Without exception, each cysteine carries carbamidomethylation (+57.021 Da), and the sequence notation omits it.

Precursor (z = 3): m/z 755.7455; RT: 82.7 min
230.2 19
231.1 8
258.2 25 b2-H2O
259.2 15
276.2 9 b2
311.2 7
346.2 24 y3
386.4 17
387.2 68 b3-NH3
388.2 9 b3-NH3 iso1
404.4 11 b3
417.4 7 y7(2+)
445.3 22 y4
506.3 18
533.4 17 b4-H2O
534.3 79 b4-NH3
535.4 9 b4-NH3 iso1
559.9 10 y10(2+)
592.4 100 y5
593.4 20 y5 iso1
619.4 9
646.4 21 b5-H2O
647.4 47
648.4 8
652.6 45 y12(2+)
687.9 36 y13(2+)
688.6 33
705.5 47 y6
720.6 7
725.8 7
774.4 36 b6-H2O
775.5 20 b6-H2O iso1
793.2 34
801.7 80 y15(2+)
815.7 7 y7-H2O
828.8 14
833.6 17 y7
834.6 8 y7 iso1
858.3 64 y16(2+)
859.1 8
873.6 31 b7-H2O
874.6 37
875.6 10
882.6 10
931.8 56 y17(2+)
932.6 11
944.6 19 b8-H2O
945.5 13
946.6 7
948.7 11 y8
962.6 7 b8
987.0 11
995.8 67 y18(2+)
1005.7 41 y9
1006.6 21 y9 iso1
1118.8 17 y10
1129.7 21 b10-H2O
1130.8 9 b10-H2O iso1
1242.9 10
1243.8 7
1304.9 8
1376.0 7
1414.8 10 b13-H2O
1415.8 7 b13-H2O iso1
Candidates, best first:
#1 QFQFIQVAGQLGDKIFVGNR 0.99
PTMs: none
Calculated monoisotopic mass: 2264.2066 Da
Precursor mass error: +3.6 ppm
Share of listed intensity explained: 75%
Backbone bonds with an ion: 14 of 19
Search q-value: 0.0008
Precursor neutral mass: 2264.215 Da

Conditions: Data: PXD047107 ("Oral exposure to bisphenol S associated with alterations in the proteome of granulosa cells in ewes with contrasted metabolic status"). The sample is from Ovis aries. The digesting enzyme was trypsin. Note that the instrument was LTQ Orbitrap Velos. Low-resolution MS/MS; allow 0.5 m/z on fragment masses.